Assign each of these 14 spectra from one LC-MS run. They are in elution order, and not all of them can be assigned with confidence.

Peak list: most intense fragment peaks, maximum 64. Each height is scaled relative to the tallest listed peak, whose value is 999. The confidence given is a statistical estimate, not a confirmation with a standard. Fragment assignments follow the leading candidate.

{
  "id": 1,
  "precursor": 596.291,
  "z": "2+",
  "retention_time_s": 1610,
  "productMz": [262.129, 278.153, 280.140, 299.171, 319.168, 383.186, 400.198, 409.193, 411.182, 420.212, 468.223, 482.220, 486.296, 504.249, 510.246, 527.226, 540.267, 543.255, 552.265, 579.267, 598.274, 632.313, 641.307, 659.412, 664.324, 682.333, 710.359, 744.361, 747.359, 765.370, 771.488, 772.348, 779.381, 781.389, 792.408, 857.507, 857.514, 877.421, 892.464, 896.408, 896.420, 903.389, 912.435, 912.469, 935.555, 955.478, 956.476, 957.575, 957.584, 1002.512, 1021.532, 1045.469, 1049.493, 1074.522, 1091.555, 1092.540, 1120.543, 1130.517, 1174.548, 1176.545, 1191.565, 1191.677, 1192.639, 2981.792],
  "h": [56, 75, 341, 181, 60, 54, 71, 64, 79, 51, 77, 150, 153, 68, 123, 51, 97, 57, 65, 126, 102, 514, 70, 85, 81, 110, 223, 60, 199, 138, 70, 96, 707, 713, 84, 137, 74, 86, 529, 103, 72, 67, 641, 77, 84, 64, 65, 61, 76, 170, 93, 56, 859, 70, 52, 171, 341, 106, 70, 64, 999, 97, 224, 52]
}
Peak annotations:
- y2, 278.153
- y3, 409.193
- y4, 510.246
- y6, 710.359
- y7, 781.389
- y8, 912.435
- y9, 1049.493
- y10, 1120.543
- b3, 280.140
- b4, 411.182
- b5, 482.220
- b7, 682.333
- b10, 1045.469
- y5-18, 579.267
- y10-17^2+, 552.265
- b3-18, 262.129
- b7-18, 664.324
- b8-18, 765.370
- b8-18^2+, 383.186
- b9-18, 896.408
- precursor, 1191.565
Best candidate: AAHMALSTMMK 0.99
Bond coverage: 9 of 10 | Neutral mass: 1190.567 Da | Stretches of unproven order: L6-S7

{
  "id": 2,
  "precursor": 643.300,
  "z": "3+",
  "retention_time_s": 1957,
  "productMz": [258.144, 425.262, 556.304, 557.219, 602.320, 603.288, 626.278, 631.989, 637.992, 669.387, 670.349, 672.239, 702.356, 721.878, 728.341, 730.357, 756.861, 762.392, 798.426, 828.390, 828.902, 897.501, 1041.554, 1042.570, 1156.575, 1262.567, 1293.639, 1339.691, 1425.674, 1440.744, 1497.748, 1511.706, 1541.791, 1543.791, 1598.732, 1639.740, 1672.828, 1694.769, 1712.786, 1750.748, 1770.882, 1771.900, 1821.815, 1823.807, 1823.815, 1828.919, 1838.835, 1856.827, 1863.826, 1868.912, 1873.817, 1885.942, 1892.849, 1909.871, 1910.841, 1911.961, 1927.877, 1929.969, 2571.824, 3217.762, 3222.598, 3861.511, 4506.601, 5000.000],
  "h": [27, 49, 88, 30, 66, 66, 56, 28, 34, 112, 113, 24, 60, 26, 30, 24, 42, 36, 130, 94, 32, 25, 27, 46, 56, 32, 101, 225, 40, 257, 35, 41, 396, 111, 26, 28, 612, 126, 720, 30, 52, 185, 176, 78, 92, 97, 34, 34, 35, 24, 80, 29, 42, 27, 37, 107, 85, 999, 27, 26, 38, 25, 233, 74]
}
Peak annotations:
- y3, 425.262
- y4, 556.304
- y5, 669.387
- y6, 798.426
- y7, 897.501
- y9, 1041.554
- y10, 1156.575
- y11, 1293.639
- y13, 1511.706
- y14, 1598.732
- y15^2+, 828.390
- y16, 1712.786
- y16-18, 1694.769
- y17-17, 1823.815
- b12-17^2+, 557.219
- precursor, 1927.877
Best candidate: SQGGSSMHDGSVELMIHR 0.99
Bond coverage: 12 of 17 | Neutral mass: 1926.878 Da | Stretches of unproven order: S1-Q2, S6-M7, G10-S11, I16-R18

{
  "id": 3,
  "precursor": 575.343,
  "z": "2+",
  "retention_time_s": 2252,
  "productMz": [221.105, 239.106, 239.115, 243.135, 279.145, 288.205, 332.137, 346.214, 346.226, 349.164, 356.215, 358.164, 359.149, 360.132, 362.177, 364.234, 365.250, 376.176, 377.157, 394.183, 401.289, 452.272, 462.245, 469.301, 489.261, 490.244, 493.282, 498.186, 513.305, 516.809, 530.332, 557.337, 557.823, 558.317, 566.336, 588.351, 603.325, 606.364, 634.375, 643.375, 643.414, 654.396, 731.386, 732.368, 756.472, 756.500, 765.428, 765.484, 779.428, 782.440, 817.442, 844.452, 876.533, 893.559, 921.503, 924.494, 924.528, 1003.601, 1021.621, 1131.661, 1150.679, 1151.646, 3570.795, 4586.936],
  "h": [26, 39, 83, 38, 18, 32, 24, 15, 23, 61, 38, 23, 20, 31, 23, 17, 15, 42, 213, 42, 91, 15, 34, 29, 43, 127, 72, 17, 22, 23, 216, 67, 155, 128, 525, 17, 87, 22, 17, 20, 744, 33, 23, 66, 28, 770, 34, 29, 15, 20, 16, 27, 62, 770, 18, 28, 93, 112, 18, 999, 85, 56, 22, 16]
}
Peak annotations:
- y2, 288.205
- y3, 401.289
- y4, 530.332
- y5, 643.414
- y6, 756.500
- y7, 893.559
- y8, 1021.621
- b3, 394.183
- y4-17, 513.305
- y7-17, 876.533
- y8-18, 1003.601
- b2-18, 239.115
- b3-18, 376.176
- b3-17, 377.157
- b4-18, 489.261
- b4-17, 490.244
- b5-17, 603.325
- b6-18, 731.386
- b6-17, 732.368
- precursor-18^2+, 566.336
- int. IE, 243.135
- int. HLI, 364.234
- int. LIEL, 469.301
- int. HLIE, 493.282
Best candidate: QQHLIELIR 0.99
Bond coverage: 7 of 8 | Neutral mass: 1148.671 Da | Stretches of unproven order: I8-R9

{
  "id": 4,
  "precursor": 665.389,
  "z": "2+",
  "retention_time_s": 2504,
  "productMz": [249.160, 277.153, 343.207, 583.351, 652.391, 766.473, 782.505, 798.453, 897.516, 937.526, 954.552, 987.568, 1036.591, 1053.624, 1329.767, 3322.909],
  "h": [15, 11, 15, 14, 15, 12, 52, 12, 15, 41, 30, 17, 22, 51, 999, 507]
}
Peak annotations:
- y3, 343.207
- y7, 782.505
- y8, 897.516
- y9, 954.552
- y10, 1053.624
- b2, 277.153
- b9, 987.568
- y6-17, 652.391
- y9-17, 937.526
- y10-17, 1036.591
- a2, 249.160
- precursor, 1329.767
Best candidate: YLVGDLAVRPAR 0.90
Bond coverage: 5 of 11 | Neutral mass: 1328.763 Da | Stretches of unproven order: Y1-L2, L6-R9, P10-R12

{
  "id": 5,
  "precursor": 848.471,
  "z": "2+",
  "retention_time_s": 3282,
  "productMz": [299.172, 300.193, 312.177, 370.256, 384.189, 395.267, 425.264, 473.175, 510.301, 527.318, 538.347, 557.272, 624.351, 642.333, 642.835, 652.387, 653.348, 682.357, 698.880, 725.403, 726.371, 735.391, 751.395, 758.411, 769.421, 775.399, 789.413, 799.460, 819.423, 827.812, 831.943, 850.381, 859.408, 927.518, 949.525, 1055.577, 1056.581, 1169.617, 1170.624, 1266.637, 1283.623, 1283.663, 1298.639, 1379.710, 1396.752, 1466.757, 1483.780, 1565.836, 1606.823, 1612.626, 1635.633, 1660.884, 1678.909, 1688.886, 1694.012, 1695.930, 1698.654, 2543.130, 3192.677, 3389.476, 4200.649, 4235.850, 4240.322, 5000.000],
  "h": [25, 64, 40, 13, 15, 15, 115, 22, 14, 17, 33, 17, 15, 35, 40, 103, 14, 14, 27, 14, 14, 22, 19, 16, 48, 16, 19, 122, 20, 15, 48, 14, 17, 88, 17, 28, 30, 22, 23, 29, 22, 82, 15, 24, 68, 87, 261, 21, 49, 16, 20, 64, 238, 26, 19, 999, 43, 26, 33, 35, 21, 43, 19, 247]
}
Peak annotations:
- y2, 312.177
- y3, 425.264
- y4, 538.347
- y5, 652.387
- y6, 799.460
- y7, 927.518
- y8, 1055.577
- y9, 1169.617
- y10, 1283.663
- y10^2+, 642.333
- y11, 1396.752
- y11^2+, 698.880
- y12, 1483.780
- b3, 300.193
- b5, 527.318
- b7, 769.421
- y10-17, 1266.637
- y11-17, 1379.710
- y12-17, 1466.757
- b4-18, 395.267
- precursor, 1695.930
- y10^2+ isotope, 642.835
- y8 isotope, 1056.581
- y9 isotope, 1170.624
Best candidate: VLSINNQQFNILHR 0.99
Bond coverage: 11 of 13 | Neutral mass: 1694.927 Da | Stretches of unproven order: V1-L2, H13-R14

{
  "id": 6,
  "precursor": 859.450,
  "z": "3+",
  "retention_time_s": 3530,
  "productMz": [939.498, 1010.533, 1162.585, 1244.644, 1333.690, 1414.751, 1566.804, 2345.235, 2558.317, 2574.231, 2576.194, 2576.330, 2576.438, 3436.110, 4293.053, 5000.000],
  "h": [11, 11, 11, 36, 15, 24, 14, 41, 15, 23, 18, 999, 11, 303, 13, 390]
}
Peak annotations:
- y9, 939.498
- y10, 1010.533
- y12, 1244.644
- y14, 1414.751
- b11, 1162.585
- b15, 1566.804
- precursor, 2576.330
Best candidate: TEGPIQARPPDVAPHAVGFSAFSPK 0.60
Neutral mass: 2575.328 Da

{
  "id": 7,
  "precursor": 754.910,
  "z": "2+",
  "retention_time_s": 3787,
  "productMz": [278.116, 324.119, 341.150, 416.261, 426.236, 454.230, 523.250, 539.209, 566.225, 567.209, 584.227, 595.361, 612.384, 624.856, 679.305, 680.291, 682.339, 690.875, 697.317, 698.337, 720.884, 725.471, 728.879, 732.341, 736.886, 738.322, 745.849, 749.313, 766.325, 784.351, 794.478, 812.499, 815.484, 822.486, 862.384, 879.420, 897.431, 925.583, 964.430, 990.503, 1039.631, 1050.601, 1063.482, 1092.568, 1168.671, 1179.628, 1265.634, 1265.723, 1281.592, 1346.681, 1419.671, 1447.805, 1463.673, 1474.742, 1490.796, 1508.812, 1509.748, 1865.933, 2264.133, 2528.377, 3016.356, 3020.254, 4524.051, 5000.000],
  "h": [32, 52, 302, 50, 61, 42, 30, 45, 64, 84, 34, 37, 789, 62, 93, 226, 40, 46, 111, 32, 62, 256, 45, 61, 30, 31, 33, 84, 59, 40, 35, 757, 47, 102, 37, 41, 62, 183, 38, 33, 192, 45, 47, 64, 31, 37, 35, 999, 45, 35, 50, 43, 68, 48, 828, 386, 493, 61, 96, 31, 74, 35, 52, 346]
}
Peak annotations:
- y3, 416.261
- y5, 612.384
- y6, 725.471
- y7, 812.499
- y8, 925.583
- y9, 1039.631
- y10, 1168.671
- y11, 1265.723
- y12^2+, 690.875
- b3, 341.150
- b5, 584.227
- b6, 697.317
- b7, 784.351
- b8, 897.431
- y5-17, 595.361
- y11-17^2+, 624.856
- b3-17, 324.119
- b5-18, 566.225
- b5-17, 567.209
- b6-18, 679.305
- b6-17, 680.291
- b8-18, 879.420
- precursor, 1508.812
- int. PENL, 454.230
Best candidate: QDPENLSLPVLQR 0.99
Bond coverage: 9 of 12 | Neutral mass: 1507.805 Da | Stretches of unproven order: P9-V10, L11-R13

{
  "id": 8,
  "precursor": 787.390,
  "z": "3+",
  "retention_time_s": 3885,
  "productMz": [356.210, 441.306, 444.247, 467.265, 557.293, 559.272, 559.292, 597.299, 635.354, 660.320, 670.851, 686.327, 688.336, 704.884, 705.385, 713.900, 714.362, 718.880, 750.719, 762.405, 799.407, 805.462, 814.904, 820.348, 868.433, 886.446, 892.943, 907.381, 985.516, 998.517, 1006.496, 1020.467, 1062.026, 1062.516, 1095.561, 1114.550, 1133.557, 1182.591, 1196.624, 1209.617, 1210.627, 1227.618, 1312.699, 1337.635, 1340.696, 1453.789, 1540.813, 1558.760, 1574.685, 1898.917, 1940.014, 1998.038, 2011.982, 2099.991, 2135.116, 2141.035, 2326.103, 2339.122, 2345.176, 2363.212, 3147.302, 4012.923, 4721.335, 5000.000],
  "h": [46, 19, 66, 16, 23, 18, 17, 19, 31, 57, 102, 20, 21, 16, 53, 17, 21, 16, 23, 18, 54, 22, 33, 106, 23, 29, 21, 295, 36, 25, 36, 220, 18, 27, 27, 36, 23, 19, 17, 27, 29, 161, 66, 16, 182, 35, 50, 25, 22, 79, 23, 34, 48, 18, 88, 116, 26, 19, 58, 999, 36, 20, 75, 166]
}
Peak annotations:
- y4, 444.247
- y5, 559.272
- y6, 660.320
- y7, 820.348
- y8, 907.381
- y9, 1020.467
- y10, 1133.557
- y12^2+, 688.336
- b5, 686.327
- b6, 799.407
- b7, 886.446
- b8, 985.516
- b9^2+, 557.293
- b10, 1227.618
- b11, 1340.696
- b11^2+, 670.851
- b12, 1453.789
- b13, 1540.813
- b7-18, 868.433
- b9-18, 1095.561
- b10-18, 1209.617
- b12-17^2+, 718.880
- b13-17^2+, 762.405
- b15-17^2+, 892.943
- b16-18, 1898.917
- a11, 1312.699
- b10-18 isotope, 1210.627
Best candidate: WKNEQLSVQNILSC[Carbamidomethyl]TDPEAK 0.99
Bond coverage: 12 of 19 | Neutral mass: 2359.148 Da | Stretches of unproven order: W1-Q5, P17-K20

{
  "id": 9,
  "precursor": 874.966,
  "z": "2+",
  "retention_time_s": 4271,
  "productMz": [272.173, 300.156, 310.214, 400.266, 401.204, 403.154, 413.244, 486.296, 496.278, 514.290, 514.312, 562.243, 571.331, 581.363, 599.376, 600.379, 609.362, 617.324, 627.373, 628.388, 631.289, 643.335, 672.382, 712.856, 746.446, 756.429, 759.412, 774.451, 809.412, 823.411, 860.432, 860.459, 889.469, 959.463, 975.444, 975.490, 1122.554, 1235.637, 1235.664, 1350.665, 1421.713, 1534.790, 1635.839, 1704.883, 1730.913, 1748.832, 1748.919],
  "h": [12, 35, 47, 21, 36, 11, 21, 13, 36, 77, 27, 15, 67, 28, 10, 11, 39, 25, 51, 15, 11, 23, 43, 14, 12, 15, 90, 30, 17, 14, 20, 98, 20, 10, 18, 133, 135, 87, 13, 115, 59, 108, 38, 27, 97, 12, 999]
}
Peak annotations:
- y2, 272.173
- y3, 400.266
- y5, 514.312
- y6, 571.331
- y7, 672.382
- y8, 759.412
- y9, 860.459
- y10, 975.490
- y11, 1122.554
- y13, 1350.665
- y14, 1421.713
- y15, 1534.790
- y16, 1635.839
- b5, 514.290
- b6, 627.373
- b7, 774.451
- b8, 889.469
- b12, 1235.637
- y16-18^2+, 809.412
- b3-18, 310.214
- b5-18, 496.278
- b6-18, 609.362
- b7-18, 756.429
- a5, 486.296
- a6, 599.376
- a7, 746.446
- precursor, 1748.919
- int. IAD, 300.156
- int. TIAD, 401.204
- int. IADL, 413.244
Best candidate: LTIADLFDTSTGGGKPR 0.99
Bond coverage: 14 of 16 | Neutral mass: 1747.917 Da | Stretches of unproven order: P16-R17

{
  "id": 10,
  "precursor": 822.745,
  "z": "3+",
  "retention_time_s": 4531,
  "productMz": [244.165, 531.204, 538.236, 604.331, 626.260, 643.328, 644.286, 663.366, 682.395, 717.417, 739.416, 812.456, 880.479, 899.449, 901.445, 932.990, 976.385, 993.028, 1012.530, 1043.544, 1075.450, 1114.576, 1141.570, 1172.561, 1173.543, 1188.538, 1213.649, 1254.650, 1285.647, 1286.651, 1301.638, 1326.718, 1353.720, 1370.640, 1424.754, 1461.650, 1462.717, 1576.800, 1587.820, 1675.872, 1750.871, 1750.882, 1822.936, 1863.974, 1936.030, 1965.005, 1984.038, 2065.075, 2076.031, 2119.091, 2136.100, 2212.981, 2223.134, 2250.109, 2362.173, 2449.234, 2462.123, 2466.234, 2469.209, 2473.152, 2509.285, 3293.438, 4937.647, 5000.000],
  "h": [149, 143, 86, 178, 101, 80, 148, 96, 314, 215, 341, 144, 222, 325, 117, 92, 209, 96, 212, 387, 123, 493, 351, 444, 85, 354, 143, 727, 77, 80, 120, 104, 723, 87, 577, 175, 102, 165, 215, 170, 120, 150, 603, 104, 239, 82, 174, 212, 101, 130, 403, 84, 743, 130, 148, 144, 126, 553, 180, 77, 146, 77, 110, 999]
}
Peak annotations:
- y2, 244.165
- y7, 812.456
- y14, 1576.800
- y15, 1675.872
- y16, 1822.936
- y17, 1936.030
- y18, 2065.075
- y19, 2136.100
- y20, 2223.134
- b5, 531.204
- b6, 644.286
- y12-17, 1286.651
- y19-17, 2119.091
- precursor, 2466.234
Best candidate: NESAEIFVIC[Carbamidomethyl]SGYLAPDKIDPK 0.90
Bond coverage: 9 of 21 | Neutral mass: 2465.213 Da | Stretches of unproven order: N1-E2, I9-A15, P16-D20, P21-K22

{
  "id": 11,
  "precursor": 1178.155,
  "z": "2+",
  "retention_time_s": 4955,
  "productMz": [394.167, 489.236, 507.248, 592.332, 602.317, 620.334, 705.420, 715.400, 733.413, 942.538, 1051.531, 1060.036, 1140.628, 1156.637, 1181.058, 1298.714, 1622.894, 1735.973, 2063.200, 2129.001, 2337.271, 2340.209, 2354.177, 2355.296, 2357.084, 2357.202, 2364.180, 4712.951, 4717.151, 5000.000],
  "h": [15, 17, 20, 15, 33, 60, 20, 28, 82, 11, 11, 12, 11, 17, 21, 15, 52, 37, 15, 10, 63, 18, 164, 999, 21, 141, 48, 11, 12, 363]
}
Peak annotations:
- y8, 942.538
- y10, 1140.628
- y12, 1298.714
- y15, 1622.894
- y16, 1735.973
- y19, 2063.200
- b3, 394.167
- b4, 507.248
- b5, 620.334
- b6, 733.413
- b4-18, 489.236
- b5-18, 602.317
- b6-18, 715.400
- a5, 592.332
- a6, 705.420
- precursor, 2355.296
Best candidate: YETLILPINGTPTPFHISTIK 0.90
Bond coverage: 8 of 20 | Neutral mass: 2354.295 Da | Stretches of unproven order: Y1-E2, P7-N9, G10-T11, P12-T13, P14-K21

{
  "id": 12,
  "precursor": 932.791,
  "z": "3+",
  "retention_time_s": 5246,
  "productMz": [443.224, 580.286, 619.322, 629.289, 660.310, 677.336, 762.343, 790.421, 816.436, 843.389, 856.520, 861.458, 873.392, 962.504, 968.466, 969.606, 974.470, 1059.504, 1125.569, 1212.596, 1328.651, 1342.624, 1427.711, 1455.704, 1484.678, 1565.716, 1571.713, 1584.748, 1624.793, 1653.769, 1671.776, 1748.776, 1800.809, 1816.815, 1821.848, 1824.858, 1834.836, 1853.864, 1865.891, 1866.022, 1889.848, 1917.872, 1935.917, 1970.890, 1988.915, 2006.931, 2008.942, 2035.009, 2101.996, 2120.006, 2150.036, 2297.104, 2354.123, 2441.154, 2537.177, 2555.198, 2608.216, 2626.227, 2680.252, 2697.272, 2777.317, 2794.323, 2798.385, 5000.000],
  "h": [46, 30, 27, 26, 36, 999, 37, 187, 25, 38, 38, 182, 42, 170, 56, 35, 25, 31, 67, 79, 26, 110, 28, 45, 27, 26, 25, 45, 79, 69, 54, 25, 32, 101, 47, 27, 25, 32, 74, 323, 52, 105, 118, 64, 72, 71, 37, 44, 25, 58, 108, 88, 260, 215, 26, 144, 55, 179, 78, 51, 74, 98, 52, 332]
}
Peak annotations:
- y4, 580.286
- y5, 677.336
- y6, 790.421
- y7, 861.458
- y8, 962.504
- y9, 1125.569
- y10, 1212.596
- y17, 2035.009
- y18, 2150.036
- y19, 2297.104
- y20, 2354.123
- y21, 2441.154
- y22, 2555.198
- y23, 2626.227
- y24, 2697.272
- b5, 443.224
- b8, 762.343
- b13, 1342.624
- b14, 1455.704
- b15, 1584.748
- b16, 1671.776
- b17, 1834.836
- b19, 2006.931
- b20, 2120.006
- y5-17, 660.310
- y22-18, 2537.177
- y23-18, 2608.216
- y24-17, 2680.252
- b16-18, 1653.769
- b18-18, 1917.872
- b19-18, 1988.915
- b20-18, 2101.996
- a14, 1427.711
Best candidate: VAANSGFDVLC[Carbamidomethyl]HAIESYTAIPYNQR 0.99
Bond coverage: 17 of 24 | Source protein: AAA+ ATPase domain-containing protein (XAT740_LOCUS40097, A0A815TQ78) | Neutral mass: 2795.351 Da | Stretches of unproven order: V9-A13, Y22-R25

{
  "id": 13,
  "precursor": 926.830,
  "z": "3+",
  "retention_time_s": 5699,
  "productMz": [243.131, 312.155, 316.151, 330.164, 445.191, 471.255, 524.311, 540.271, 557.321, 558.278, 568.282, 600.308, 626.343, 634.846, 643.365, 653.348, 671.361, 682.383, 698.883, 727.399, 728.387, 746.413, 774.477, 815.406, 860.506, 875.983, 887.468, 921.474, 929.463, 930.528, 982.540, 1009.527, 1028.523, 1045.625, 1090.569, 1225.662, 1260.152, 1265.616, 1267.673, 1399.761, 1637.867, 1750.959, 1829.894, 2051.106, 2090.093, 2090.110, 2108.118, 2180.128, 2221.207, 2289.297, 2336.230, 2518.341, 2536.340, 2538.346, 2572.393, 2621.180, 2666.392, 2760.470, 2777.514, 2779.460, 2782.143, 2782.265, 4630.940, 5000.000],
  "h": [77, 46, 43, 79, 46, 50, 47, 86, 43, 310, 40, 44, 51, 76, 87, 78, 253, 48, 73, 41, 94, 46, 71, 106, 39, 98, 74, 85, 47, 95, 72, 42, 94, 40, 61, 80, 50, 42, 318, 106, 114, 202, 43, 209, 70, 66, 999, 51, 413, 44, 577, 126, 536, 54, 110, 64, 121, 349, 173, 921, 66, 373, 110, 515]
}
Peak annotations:
- y19, 2108.118
- y20, 2221.207
- y21, 2336.230
- y23, 2536.340
- b2, 243.131
- b3, 330.164
- b5, 558.278
- b6, 671.361
- b7, 728.387
- b8, 815.406
- b9, 929.463
- b10, 1028.523
- y19-18, 2090.093
- y23-18, 2518.341
- y23-17^2+, 1260.152
- b3-18, 312.155
- b5-18, 540.271
- b6-18, 653.348
- a6, 643.365
- int. SLD, 316.151
- int. ESLD, 445.191
Best candidate: LESLDLGSNVIEQLPPHM[Oxidation]SNLQSLK 0.90
Bond coverage: 9 of 24 | Source protein: PDZ domain-containing protein (XAT740_LOCUS47557, A0A816AVJ3) | Neutral mass: 2777.468 Da | Stretches of unproven order: L1-E2, I11-K25

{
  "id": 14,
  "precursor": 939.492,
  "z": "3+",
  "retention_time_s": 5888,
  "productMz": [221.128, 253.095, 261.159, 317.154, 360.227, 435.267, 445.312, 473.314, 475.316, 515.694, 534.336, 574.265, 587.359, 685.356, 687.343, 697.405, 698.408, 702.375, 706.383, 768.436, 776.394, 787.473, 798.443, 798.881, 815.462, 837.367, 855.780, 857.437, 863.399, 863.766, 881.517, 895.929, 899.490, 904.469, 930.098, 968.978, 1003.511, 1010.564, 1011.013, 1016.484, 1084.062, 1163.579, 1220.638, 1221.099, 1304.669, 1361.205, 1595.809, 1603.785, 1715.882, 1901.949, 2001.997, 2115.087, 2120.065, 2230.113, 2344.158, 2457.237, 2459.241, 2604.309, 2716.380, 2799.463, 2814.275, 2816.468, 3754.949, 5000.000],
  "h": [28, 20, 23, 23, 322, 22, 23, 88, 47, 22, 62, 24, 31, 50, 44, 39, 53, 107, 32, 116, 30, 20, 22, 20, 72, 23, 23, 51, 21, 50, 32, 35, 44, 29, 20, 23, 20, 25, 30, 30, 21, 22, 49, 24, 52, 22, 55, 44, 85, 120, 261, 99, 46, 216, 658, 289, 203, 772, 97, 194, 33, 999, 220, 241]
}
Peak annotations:
- y3, 435.267
- y4, 534.336
- y5, 697.405
- y6, 768.436
- y7, 881.517
- y8, 1010.564
- y14, 1715.882
- y17, 2001.997
- y18, 2115.087
- y19, 2230.113
- y20, 2344.158
- y21, 2457.237
- y22, 2604.309
- b3, 360.227
- b4, 473.314
- b5, 587.359
- b6, 702.375
- b7, 815.462
- b14, 1595.809
- b19, 2120.065
- y20-18^2+, 1163.579
- b6-17, 685.356
- b7-17, 798.443
- b8-17, 899.490
- b18-17^2+, 1016.484
- a7, 787.473
- precursor, 2816.468
- int. HD, 253.095
- int. LF, 261.159
Best candidate: VLFLNDLTNAIEHDPNELAYVFLR 0.99
Bond coverage: 14 of 23 | Neutral mass: 2815.454 Da | Stretches of unproven order: V1-L2, T8-A10, I11-D14, P15-N16, F22-R24

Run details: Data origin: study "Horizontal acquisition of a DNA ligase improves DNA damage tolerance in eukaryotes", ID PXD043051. The sample is from Adineta vaga. Sample details: material: whole animal soluble protein extract. Protein cleavage by trypsin. Mass spectrometer: timsTOF Pro.